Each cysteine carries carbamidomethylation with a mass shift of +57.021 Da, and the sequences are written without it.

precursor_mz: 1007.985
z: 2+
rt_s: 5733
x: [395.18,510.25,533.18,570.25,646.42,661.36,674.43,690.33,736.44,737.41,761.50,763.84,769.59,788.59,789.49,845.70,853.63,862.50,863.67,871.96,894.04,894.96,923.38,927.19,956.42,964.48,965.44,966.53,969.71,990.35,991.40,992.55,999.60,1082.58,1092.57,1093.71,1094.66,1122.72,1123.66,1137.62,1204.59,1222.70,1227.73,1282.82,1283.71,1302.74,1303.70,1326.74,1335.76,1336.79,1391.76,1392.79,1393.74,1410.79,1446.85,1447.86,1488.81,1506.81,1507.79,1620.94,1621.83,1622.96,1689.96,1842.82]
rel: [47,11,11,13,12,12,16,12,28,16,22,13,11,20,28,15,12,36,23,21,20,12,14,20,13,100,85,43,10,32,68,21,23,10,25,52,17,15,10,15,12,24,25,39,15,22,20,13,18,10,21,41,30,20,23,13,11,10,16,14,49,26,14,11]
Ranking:
1) YFEALGLEKPMPEDGYR [highly likely]
Modifications: none | Molecular formula: C92H135N21O28S | Theoretical neutral mass: 2013.9506 Da | Share of listed intensity explained: 21% | Bond coverage: 7 of 16 | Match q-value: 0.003 | Protein: Arginine--tRNA ligase (argS, P46906) | Position in protein: 187-203 | Protein's organism: Bacillus subtilis | Observed mass: 2013.955 Da
Annotation:
395.18	y3
510.25	y4
736.44	y6
964.48	y8
1092.57	y9
1391.76	y12
788.59	y14²⁺
923.38	b8
1620.94	b14
1204.59	y10-NH3
1488.81	b13-NH3
737.41	y6 iso1

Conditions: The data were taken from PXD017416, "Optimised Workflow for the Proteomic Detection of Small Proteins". The biological material was derived from Bacillus subtilis subsp. subtilis str. 168. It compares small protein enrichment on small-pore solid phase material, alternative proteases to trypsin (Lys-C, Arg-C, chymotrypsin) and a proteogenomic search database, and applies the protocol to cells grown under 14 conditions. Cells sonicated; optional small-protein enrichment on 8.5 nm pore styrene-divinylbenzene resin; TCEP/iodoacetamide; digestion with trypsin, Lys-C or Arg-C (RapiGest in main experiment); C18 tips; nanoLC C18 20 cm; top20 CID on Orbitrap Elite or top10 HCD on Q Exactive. Sample conditions: strain: 168 trp+; material: cells; extract: trypsin digest; method: LTQ Orbitrap Elite, CID. enzyme=trypsin. Method used for fragmentation: CID. MS2 resolution: low (0.5 m/z tolerance).